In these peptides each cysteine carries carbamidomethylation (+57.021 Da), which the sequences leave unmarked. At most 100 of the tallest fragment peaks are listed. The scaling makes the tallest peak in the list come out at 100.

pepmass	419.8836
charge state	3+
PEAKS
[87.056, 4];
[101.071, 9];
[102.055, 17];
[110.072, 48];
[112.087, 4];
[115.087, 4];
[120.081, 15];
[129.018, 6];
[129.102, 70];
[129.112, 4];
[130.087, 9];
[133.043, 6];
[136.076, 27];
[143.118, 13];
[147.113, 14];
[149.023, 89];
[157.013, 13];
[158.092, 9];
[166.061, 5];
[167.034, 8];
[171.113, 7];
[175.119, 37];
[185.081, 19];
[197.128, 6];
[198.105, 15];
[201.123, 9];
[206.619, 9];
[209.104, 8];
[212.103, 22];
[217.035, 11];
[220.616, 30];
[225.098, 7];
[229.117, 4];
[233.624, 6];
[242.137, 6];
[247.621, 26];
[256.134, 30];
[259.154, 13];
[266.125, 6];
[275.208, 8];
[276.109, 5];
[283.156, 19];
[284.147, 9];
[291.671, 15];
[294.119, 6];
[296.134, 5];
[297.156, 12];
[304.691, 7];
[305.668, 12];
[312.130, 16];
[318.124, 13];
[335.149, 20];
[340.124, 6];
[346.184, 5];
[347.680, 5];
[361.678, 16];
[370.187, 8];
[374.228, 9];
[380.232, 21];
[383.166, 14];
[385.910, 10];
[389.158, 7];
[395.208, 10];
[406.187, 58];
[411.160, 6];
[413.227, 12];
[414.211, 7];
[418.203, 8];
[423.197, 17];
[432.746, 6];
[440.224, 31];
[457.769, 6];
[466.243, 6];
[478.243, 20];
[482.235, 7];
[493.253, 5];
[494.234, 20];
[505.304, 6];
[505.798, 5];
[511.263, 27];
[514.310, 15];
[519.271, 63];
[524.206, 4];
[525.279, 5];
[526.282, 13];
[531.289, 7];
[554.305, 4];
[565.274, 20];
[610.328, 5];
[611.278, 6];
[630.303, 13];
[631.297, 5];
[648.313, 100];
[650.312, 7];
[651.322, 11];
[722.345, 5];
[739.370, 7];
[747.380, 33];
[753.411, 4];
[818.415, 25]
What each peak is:
648.313,y5
519.271,y4
406.187,y3
110.072,imm. H
175.119,y1
747.380,y6
440.224,b4
256.134,b5²⁺
220.616,b4²⁺
511.263,b5
247.621,b5-NH3²⁺
818.415,y7
212.103,b4-NH3²⁺
335.149,y2
494.234,b5-NH3
565.274,y10²⁺
478.243,y8²⁺
102.055,imm. E
423.197,b4-NH3
312.130,int. SSH
361.678,b7-NH3²⁺
383.166,int. SSHA
143.118,int. AV-CO
630.303,y5-H2O
318.124,y2-NH3
305.668,b6²⁺
297.156,b6-NH3²⁺
395.208,int. SHAV
201.123,int. VE-CO
158.092,y1-NH3
209.104,int. HA
370.187,b7²⁺
414.211,prec-NH3³⁺
171.113,int. AV
739.370,b7
225.098,int. SH
389.158,y3-NH3
294.119,int. SSH-H2O
133.043,imm. C(cam)
631.297,y5-H2O iso1
296.134,int. SHA
610.328,b6
722.345,b7-NH3
493.253,b5-H2O
112.087,imm. R-NH3
129.112,imm. R
229.117,int. VE
Possible peptides:
1) KSSHAVELACR (99%)
Calculated mass: 1256.6296 Da; Precursor error: -0.5 ppm; Bond coverage: 9 of 10; Protein's organism: Homo sapiens; Precursor neutral mass: 1256.629 Da

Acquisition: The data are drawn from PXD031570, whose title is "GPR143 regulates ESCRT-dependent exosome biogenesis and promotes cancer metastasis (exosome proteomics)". Taxonomy: Homo sapiens. The sample: strain: MCF7; material: exosomes. Recorded on Q Exactive.